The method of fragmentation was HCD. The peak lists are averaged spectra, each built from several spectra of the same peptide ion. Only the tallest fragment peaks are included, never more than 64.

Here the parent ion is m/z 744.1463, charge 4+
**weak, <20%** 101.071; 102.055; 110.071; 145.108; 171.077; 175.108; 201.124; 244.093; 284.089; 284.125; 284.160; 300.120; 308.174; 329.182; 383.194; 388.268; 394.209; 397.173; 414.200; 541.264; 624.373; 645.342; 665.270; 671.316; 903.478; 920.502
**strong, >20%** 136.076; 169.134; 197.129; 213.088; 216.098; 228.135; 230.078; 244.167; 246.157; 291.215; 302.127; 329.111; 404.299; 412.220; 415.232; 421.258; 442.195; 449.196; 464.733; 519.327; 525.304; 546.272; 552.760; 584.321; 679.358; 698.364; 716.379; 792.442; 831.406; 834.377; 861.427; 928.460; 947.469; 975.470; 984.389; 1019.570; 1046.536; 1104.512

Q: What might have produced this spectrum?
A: [iTRAQ4plex]-YLYNYNEVQPVSQLVVQIC[Carbamidomethyl]DIK[iTRAQ4plex] (confidence 99%)

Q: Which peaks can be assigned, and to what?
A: 291.22: y1 | 404.30: y2 | 136.08: immonium Y | 698.36: b4 | 679.36: y4 | 1104.51: b7 | 861.43: b5 | 792.44: y5 | 584.32: b3 | 947.47: a6 | 421.26: b2 | 412.22: internal-QPVS | 519.33: y3 | 1019.57: y7 | 525.30: internal-PVSQL | 975.47: b6 | 329.18: internal-SQL | 920.50: y6 | 101.07: immonium Q | 308.17: b1 | 624.37: internal-PVSQLV | 284.16: internal-PVS | 145.11: whole tag | 903.48: y6-NH3 | 102.06: immonium E

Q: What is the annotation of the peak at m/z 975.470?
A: The peak at m/z 975.470 belongs to b6, i.e. the first 6 residues (YLYNYN), charge 1+.

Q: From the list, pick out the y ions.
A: y1, y2, y3, y4, y5, y6 and y7.